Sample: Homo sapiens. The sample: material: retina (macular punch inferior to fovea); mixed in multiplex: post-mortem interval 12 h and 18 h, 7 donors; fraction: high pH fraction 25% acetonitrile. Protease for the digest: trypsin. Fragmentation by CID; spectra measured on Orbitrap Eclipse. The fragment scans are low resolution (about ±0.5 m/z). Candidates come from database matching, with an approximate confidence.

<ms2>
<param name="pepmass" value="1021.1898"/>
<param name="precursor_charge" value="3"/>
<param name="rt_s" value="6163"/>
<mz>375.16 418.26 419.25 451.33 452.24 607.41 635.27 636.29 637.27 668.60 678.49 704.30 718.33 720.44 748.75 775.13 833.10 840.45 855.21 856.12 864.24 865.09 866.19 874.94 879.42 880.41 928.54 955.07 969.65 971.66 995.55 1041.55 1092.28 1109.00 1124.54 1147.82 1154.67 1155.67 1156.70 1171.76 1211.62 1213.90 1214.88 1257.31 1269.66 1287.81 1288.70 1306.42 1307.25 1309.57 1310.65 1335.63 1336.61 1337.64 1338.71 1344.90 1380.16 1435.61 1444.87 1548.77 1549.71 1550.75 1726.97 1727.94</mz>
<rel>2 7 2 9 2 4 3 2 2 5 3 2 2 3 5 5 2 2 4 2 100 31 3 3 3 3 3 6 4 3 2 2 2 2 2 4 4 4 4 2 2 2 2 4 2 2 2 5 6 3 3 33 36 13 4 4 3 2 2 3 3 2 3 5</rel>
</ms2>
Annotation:
- y3, 375.16
- b1, 418.26
- b1 isotope, 419.25
- y5, 635.27
- y13²⁺, 775.13
- b15²⁺, 864.24
- y7, 879.42
- b7, 1041.55
- b19²⁺, 1092.28
- b8, 1154.67
- b8 isotope, 1155.67
- b9, 1211.62
- y11, 1335.63
- y13, 1548.77
- y13 isotope, 1549.71
- b15, 1726.97
Interpretation: (+304.21)-LPPLNSDIGGSSANVPDLMDEFIAER, probability 0.90
Formula: C127[13C]7H214N32[15N]2O45S | Calculated mass: 3060.5399 Da | Bonds covered: 9 of 25 | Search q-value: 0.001 | Neutral mass: 3060.548 Da | Order not fixed by the main ion series: P2-D7, G10-A13, N14-V15, P16-M19, D20-E21, F22-I23, A24-R26